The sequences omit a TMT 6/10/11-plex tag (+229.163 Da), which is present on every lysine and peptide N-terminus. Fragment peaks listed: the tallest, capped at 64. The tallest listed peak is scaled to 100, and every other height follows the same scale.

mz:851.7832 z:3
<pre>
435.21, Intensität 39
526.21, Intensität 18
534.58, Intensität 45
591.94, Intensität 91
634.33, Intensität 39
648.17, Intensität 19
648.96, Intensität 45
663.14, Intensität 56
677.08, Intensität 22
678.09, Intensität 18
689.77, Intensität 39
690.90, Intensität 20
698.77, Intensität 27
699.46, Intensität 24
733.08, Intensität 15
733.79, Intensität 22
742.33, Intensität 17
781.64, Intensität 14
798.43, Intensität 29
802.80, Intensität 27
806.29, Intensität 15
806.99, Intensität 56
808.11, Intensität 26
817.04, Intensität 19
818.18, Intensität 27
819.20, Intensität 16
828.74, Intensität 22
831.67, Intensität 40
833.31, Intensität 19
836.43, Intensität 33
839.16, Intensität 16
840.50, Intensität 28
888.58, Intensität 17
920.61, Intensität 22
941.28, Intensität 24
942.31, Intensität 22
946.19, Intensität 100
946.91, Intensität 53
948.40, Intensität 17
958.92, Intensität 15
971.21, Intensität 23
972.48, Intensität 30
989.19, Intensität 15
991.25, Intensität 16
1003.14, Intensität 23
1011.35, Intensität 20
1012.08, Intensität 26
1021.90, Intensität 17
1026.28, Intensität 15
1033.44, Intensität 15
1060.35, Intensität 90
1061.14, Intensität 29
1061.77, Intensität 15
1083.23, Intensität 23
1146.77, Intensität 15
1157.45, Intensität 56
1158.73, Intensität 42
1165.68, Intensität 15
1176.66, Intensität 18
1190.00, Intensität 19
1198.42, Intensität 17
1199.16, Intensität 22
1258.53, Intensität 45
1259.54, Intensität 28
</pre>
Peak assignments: y3 = 435.21, b8 2+ = 591.94, b9 2+ = 648.17, y5 = 663.14, b10 2+ = 698.77, b11 2+ = 742.33, b12 2+ = 806.99, b13 2+ = 888.58, y7 = 941.28, b14 2+ = 946.19, b16 2+ = 1060.35, y9 = 1157.45, b8-NH3 = 1165.68, b18 2+ = 1190.00, y10 = 1258.53, y10 isotope = 1259.54
Best match: TREPLLENLTSEYDLDLFR
Estimated confidence: near certain
Mods: only the fixed ones; Chemical formula: C111[13C]4H182N27[15N]O37; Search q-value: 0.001; Source protein: Histone acetyltransferase KAT7 (KAT7, O95251); Organism: Homo sapiens; Neutral mass: 2552.328 Da; Specificity: one end was not made by the enzyme; Order not shown by the fragments: T1-N8, L15-D16, L17-F18

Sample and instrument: The sample comes from Homo sapiens. Sample conditions: material: nuclear lysate; extract: streptavidin enrichment of biotin-tagged chromatin proteins. enzyme=trypsin. Peptides were fragmented with CID and the spectra were recorded on LTQ Orbitrap. Fragments were measured at unit resolution, so match them within 0.5 m/z.